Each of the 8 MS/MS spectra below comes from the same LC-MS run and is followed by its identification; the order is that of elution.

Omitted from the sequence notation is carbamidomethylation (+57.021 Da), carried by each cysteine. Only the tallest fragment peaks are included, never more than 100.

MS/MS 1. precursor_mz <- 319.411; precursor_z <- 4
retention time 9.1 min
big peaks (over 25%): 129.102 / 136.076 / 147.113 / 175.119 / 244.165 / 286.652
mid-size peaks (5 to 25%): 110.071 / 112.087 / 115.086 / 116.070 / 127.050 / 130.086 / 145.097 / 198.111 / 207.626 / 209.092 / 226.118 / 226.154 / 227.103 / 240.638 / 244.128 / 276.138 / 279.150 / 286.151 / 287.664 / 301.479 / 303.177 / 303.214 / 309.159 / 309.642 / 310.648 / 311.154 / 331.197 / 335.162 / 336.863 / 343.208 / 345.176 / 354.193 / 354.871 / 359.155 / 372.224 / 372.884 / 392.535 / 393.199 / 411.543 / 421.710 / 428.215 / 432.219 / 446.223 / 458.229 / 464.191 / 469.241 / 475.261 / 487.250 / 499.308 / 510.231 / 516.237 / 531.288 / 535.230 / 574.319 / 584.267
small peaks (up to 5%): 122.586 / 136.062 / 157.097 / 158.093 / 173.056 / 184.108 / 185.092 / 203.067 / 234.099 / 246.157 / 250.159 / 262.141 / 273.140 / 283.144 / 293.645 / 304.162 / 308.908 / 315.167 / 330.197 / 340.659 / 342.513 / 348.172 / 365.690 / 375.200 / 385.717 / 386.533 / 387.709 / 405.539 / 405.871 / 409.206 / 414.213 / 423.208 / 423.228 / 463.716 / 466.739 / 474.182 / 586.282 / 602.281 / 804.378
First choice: [+42.0106]-GDKKDDKDSPK (very high, 99%)
Share of listed intensity explained: 37%
Neutral mass: 1273.615 Da
Order not shown by the fragments: none
Fragment matches: [(122.586, "y2++"), (129.102, "y1-H2O"), (130.086, "y1-NH3"), (147.113, "y1"), (157.097, "y3-H2O++"), (226.154, "y2-H2O"), (244.165, "y2"), (279.150, "y5-NH3++"), (287.664, "y5++"), (293.645, "b5++"), (315.167, "a3"), (331.197, "y3"), (345.176, "y6++"), (354.193, "y9+++"), (359.155, "int. KDD"), (372.224, "int. DKK"), (392.535, "y10+++"), (428.215, "y4-H2O"), (446.223, "y4"), (458.229, "y8-NH3++"), (463.716, "b8-H2O++"), (466.739, "y8++"), (474.182, "int. DDKD"), (487.250, "int. DKKD"), (516.237, "b9++"), (574.319, "y5"), (586.282, "b5"), (804.378, "y7")]

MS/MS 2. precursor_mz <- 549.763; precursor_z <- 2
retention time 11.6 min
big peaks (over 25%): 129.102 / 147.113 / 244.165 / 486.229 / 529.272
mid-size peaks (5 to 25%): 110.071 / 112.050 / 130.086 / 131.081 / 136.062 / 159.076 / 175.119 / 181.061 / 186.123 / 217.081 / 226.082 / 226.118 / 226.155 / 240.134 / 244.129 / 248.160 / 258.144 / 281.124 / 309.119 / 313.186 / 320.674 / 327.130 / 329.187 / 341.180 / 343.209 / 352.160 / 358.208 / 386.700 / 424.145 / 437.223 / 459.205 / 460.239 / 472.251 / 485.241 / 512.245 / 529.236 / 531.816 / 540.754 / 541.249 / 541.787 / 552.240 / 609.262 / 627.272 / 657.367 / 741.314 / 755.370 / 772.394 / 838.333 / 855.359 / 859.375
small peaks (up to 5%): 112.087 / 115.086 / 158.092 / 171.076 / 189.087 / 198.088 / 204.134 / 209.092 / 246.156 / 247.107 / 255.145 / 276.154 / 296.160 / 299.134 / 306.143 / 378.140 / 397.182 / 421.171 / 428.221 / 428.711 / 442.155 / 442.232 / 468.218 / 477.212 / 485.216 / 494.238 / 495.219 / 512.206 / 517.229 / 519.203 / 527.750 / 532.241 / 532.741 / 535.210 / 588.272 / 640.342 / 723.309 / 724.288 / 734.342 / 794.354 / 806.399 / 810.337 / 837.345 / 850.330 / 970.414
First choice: [-17.0265]-QNTDKGNNPK (very high, 99%)
Share of listed intensity explained: 62%
Neutral mass: 1097.511 Da
Order not shown by the fragments: Q1-N2
Fragment matches: [(129.102, "y1-H2O"), (130.086, "y1-NH3"), (147.113, "y1"), (186.123, "int. KG"), (189.087, "int. TD-CO"), (198.088, "a2"), (217.081, "int. TD"), (226.082, "b2"), (226.155, "y2-H2O"), (244.129, "int. DK"), (244.165, "y2"), (299.134, "a3"), (309.119, "b3-H2O"), (320.674, "y6-NH3++"), (327.130, "b3"), (329.187, "y6++"), (341.180, "y3-NH3"), (358.208, "y3"), (386.700, "y7++"), (424.145, "b4-H2O"), (428.221, "y8-H2O++"), (428.711, "y8-NH3++"), (437.223, "y8++"), (442.155, "b4"), (472.251, "y4"), (485.241, "y9-H2O++"), (512.245, "y5-NH3"), (529.272, "y5"), (540.754, "prec-H2O++"), (541.249, "prec-NH3++"), (552.240, "b5-H2O"), (609.262, "b6-H2O"), (627.272, "b6"), (640.342, "y6-NH3"), (657.367, "y6"), (723.309, "b7-H2O"), (724.288, "b7-NH3"), (741.314, "b7"), (755.370, "y7-NH3"), (772.394, "y7"), (837.345, "b8-H2O"), (838.333, "b8-NH3"), (855.359, "b8")]

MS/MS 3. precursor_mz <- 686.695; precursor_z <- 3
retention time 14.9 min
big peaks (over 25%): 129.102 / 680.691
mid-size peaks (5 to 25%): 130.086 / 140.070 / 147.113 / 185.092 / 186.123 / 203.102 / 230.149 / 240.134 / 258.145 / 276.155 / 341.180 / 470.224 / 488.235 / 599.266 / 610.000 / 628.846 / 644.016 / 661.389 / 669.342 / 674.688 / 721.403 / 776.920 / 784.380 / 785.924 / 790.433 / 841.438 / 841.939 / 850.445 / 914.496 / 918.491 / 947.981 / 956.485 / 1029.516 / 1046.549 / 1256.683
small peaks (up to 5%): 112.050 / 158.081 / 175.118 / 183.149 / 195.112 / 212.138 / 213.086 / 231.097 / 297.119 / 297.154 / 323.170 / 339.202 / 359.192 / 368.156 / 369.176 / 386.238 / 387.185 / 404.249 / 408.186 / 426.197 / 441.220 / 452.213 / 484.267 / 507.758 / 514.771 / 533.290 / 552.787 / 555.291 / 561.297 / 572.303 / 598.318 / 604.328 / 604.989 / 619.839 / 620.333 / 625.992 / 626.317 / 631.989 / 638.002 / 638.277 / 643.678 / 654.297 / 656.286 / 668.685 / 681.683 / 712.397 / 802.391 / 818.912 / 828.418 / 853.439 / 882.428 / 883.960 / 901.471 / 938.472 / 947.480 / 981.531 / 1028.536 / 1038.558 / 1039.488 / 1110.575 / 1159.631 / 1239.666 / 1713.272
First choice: ETKEEGKPLQQEKEKEK (very high, 99%)
Share of listed intensity explained: 77%
Neutral mass: 2057.063 Da
Order not shown by the fragments: G6-K7
Fragment matches: [(129.102, "y1-H2O"), (130.086, "y1-NH3"), (147.113, "y1"), (186.123, "int. GK"), (203.102, "a2"), (212.138, "int. TK-H2O"), (213.086, "b2-H2O"), (230.149, "int. TK"), (231.097, "b2"), (258.145, "y2-H2O"), (276.155, "y2"), (339.202, "int. PLQ"), (341.180, "b3-H2O"), (359.192, "b3"), (369.176, "int. KEE-H2O"), (386.238, "y3-H2O"), (387.185, "int. KEE"), (404.249, "y3"), (441.220, "b8-H2O++"), (470.224, "b4-H2O"), (488.235, "b4"), (514.771, "y8-H2O++"), (533.290, "y4"), (599.266, "b5-H2O"), (610.000, "y15+++"), (619.839, "y10-H2O++"), (620.333, "y10-NH3++"), (626.317, "b11-NH3++"), (628.846, "y10++"), (643.678, "y16+++"), (644.016, "y16+++ isotope"), (656.286, "b6-H2O"), (661.389, "y5"), (680.691, "prec-H2O+++"), (712.397, "y12-H2O++"), (721.403, "y12++"), (776.920, "y13-H2O++"), (784.380, "b7-H2O"), (785.924, "y13++"), (790.433, "y6"), (802.391, "b7"), (818.912, "b14-H2O++"), (841.438, "y14-H2O++"), (841.939, "y14-NH3++"), (850.445, "y14++"), (914.496, "y15++"), (918.491, "y7"), (947.480, "b16-H2O++"), (947.981, "b16-NH3++"), (956.485, "b16++"), (1028.536, "y8-H2O"), (1029.516, "y8-NH3"), (1046.549, "y8"), (1159.631, "y9"), (1239.666, "y10-NH3"), (1256.683, "y10")]

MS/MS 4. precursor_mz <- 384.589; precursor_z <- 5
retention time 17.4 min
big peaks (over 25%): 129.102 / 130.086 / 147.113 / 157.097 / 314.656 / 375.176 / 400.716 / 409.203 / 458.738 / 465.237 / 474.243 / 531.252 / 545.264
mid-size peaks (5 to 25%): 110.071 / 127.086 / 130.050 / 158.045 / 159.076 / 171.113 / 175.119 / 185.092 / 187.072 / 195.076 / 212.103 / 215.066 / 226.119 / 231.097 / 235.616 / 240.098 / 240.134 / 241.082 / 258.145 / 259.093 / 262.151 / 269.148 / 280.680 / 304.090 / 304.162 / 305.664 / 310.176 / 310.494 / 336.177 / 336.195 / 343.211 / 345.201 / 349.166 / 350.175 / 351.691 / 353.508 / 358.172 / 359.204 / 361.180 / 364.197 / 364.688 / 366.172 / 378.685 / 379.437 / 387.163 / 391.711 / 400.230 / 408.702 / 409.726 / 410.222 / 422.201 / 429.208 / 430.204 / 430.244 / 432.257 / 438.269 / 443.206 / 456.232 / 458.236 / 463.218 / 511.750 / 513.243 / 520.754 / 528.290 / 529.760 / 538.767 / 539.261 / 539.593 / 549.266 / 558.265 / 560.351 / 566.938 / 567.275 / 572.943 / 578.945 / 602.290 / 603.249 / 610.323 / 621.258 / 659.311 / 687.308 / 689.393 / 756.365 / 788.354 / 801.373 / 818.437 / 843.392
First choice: SPTTRGDAGEEEEKREK (very high, 99%)
Share of listed intensity explained: 41%
Neutral mass: 1917.909 Da
Order not shown by the fragments: S1-P2, T4-D7, R15-E16
Fragment matches: [(129.102, "y1-H2O"), (130.086, "y1-NH3"), (147.113, "y1"), (157.097, "a2"), (185.092, "b2"), (258.145, "a3"), (280.680, "y4++"), (336.195, "y5-H2O++"), (345.201, "y5++"), (349.166, "b7-H2O++"), (358.172, "b7++"), (359.204, "int. TTR"), (400.716, "y6-H2O++"), (409.726, "y6++"), (422.201, "b9++"), (430.204, "int. TRGD"), (432.257, "y3"), (465.237, "y7-H2O++"), (474.243, "y7++"), (529.760, "y8-H2O++"), (538.767, "y8++"), (545.264, "y14+++"), (558.265, "y9-H2O++"), (560.351, "y4"), (567.275, "y9++"), (578.945, "y15+++"), (689.393, "y5"), (818.437, "y6"), (843.392, "b9")]

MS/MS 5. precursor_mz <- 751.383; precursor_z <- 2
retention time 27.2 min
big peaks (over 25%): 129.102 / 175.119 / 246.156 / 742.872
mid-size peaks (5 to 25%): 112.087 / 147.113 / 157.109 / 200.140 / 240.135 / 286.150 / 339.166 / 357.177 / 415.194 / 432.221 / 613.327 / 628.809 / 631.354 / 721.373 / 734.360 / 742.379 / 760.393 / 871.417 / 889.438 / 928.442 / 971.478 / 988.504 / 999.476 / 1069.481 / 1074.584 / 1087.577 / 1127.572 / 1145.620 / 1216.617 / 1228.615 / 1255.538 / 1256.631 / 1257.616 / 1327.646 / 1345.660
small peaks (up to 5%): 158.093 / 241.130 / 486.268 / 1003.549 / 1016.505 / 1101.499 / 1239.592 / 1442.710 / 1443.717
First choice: REEVVEEGAKEAR (very high, 99%)
Share of listed intensity explained: 69%
Neutral mass: 1500.751 Da
Order not shown by the fragments: none
Fragment matches: [(112.087, "R-NH3 immonium"), (157.109, "y1-H2O"), (158.093, "y1-NH3"), (175.119, "y1"), (200.140, "int. AK"), (246.156, "y2"), (286.150, "b2"), (415.194, "b3"), (486.268, "y4-NH3"), (613.327, "b5"), (628.809, "b11++"), (631.354, "y6"), (742.379, "b6"), (742.872, "prec-NH3++"), (760.393, "y7"), (871.417, "b7"), (889.438, "y8"), (928.442, "b8"), (971.478, "y9-NH3"), (988.504, "y9"), (999.476, "b9"), (1087.577, "y10"), (1127.572, "b10"), (1216.617, "y11"), (1239.592, "b11-NH3"), (1327.646, "b12"), (1345.660, "y12")]

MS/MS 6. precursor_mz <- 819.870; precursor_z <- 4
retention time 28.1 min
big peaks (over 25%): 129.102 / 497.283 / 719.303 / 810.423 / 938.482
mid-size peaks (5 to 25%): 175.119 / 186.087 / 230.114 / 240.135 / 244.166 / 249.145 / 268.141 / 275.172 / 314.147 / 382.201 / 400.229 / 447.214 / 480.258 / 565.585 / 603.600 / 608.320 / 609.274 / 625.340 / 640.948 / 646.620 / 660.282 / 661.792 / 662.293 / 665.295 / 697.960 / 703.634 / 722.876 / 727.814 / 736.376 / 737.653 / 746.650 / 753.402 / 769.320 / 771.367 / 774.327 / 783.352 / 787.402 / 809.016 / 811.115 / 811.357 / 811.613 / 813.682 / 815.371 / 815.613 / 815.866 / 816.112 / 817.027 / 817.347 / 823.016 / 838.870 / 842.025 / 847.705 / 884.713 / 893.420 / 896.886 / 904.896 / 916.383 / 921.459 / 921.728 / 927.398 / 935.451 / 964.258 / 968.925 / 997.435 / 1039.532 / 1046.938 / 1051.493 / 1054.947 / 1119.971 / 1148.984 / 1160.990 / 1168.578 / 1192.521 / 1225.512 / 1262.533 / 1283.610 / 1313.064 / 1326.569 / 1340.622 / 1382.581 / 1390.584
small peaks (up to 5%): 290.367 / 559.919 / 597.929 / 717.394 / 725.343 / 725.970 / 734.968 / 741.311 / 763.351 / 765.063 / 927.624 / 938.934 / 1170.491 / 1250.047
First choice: [-17.0265]-QRQPREDGNEEDKENQGDETQGQQPPQR (very high, 99%)
Share of listed intensity explained: 66%
Neutral mass: 3275.451 Da
Order not shown by the fragments: Q1-R2, Q3-E6, G8-E11, P26-Q27
Fragment matches: [(175.119, "y1"), (186.087, "int. QG"), (230.114, "int. TQ"), (249.145, "y4++"), (268.141, "b2"), (314.147, "int. QGQ"), (400.229, "y3"), (447.214, "b7++"), (480.258, "y4-NH3"), (497.283, "y4"), (565.585, "b14+++"), (603.600, "b15+++"), (608.320, "y5-NH3"), (625.340, "y5"), (661.792, "b11++"), (662.293, "b11++ isotope"), (665.295, "b17+++"), (703.634, "b18+++"), (719.303, "b12++"), (736.376, "y6-NH3"), (746.650, "b19+++"), (753.402, "y6"), (783.352, "b13++"), (810.423, "y7"), (815.371, "prec-H2O++++"), (815.613, "prec-NH3++++"), (815.866, "prec-NH3++++ isotope"), (816.112, "prec-NH3++++ 2nd isotope"), (823.016, "b21+++"), (838.870, "b14-H2O++"), (842.025, "b22+++"), (884.713, "b23+++"), (893.420, "b7"), (904.896, "b15++"), (921.459, "y8-NH3"), (927.398, "b24+++"), (938.482, "y8"), (968.925, "b16++"), (997.435, "b17++"), (1039.532, "y9"), (1054.947, "b18++"), (1160.990, "b20-H2O++"), (1168.578, "y10"), (1192.521, "y21++"), (1225.512, "b21-NH3++"), (1250.047, "y22++"), (1262.533, "b22++"), (1283.610, "y11"), (1326.569, "b23++"), (1340.622, "y12"), (1390.584, "b24++")]

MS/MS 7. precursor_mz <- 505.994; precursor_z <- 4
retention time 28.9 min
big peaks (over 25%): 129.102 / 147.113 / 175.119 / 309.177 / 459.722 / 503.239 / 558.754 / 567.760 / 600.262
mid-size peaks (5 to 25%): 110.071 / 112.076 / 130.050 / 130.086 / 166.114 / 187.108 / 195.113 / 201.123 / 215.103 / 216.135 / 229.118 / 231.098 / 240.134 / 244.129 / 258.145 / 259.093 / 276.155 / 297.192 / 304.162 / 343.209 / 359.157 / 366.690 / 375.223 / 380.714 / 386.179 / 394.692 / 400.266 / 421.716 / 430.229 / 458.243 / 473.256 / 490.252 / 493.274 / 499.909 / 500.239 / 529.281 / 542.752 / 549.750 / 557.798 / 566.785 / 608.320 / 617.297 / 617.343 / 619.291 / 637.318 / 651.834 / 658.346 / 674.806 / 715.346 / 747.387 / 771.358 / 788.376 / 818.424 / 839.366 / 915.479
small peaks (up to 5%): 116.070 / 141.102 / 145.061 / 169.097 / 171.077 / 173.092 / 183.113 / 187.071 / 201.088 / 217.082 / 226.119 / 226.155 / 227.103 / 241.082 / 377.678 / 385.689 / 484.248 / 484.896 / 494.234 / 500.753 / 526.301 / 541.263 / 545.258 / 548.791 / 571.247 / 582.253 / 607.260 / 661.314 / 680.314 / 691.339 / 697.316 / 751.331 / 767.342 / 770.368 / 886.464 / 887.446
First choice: KSKAEEDVESGEDAGASRR (very high, 99%)
Share of listed intensity explained: 40%
Neutral mass: 2019.947 Da
Order not shown by the fragments: K1-S2, A4-E6, G11-E12, A14-S17
Fragment matches: [(166.114, "y2++"), (175.119, "y1"), (216.135, "b2"), (309.177, "y6++"), (366.690, "y7++"), (385.689, "b7-H2O++"), (386.179, "b7-NH3++"), (394.692, "b7++"), (459.722, "y9++"), (494.234, "y10-H2O++"), (500.239, "b9-NH3++"), (503.239, "y10++"), (526.301, "b5-H2O"), (529.281, "y5-NH3"), (558.754, "y11-H2O++"), (567.760, "y11++"), (617.297, "y12++"), (617.343, "y6"), (674.806, "y13++"), (715.346, "y7-NH3"), (770.368, "b7-H2O"), (771.358, "b7-NH3"), (788.376, "b7"), (839.366, "y16++"), (887.446, "b8")]

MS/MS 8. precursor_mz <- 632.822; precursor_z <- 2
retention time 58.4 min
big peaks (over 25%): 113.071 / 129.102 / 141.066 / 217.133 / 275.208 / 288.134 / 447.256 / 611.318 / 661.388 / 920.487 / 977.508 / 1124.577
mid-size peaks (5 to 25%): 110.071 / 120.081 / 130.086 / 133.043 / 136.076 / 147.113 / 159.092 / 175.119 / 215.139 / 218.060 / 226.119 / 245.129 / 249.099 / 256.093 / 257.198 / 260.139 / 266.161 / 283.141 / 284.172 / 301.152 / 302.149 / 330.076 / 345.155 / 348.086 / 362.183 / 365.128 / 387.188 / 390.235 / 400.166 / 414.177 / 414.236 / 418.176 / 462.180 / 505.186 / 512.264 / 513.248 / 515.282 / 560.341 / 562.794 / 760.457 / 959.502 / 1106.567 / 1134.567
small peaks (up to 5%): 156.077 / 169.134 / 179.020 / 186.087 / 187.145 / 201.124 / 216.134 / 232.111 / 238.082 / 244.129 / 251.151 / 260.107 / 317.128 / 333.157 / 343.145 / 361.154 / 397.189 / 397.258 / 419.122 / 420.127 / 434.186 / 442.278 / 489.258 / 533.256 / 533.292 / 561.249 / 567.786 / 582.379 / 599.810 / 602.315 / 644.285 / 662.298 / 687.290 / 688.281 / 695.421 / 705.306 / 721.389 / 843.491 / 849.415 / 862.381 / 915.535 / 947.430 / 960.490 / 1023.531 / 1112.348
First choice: [+43.0058]-PFGCVTLGDKK (very high, 99%)
Share of listed intensity explained: 67%
Neutral mass: 1263.629 Da
Order not shown by the fragments: none
Fragment matches: [(113.071, "a1"), (120.081, "F immonium"), (129.102, "y1-H2O"), (130.086, "y1-NH3"), (133.043, "C(cam) immonium"), (141.066, "b1"), (147.113, "y1"), (187.145, "int. TL-CO"), (201.124, "int. VT"), (215.139, "int. TL"), (216.134, "int. DK-CO"), (218.060, "int. GC"), (232.111, "int. CV-CO"), (244.129, "int. DK"), (257.198, "y2-H2O"), (260.107, "int. CV"), (260.139, "a2"), (275.208, "y2"), (288.134, "b2"), (301.152, "int. GDK"), (317.128, "int. GCV"), (343.145, "int. CVT-H2O"), (345.155, "b3"), (361.154, "int. CVT"), (365.128, "int. FGC"), (387.188, "int. TLGD"), (390.235, "y3"), (414.236, "int. LGDK"), (418.176, "int. GCVT"), (447.256, "y4"), (489.258, "y9++"), (505.186, "b4"), (560.341, "y5"), (562.794, "y10++"), (661.388, "y6"), (687.290, "b6-H2O"), (705.306, "b6"), (760.457, "y7"), (920.487, "y8"), (959.502, "y9-H2O"), (960.490, "y9-NH3"), (977.508, "y9"), (1106.567, "y10-H2O"), (1124.577, "y10")]

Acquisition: Origin (species): Homo sapiens. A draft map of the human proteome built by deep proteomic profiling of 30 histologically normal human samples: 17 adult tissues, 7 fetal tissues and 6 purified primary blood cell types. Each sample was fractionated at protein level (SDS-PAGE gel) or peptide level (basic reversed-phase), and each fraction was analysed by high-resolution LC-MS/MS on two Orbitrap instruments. Sample details: clinical group: histologically normal; time: adult; material: frontal cortex; extract: basic reversed-phase peptide fractionation; method: basic reversed-phase fractionation, LTQ Orbitrap Elite; fraction: 01. Enzymatic digestion was performed using trypsin. Which fragmentation method? HCD.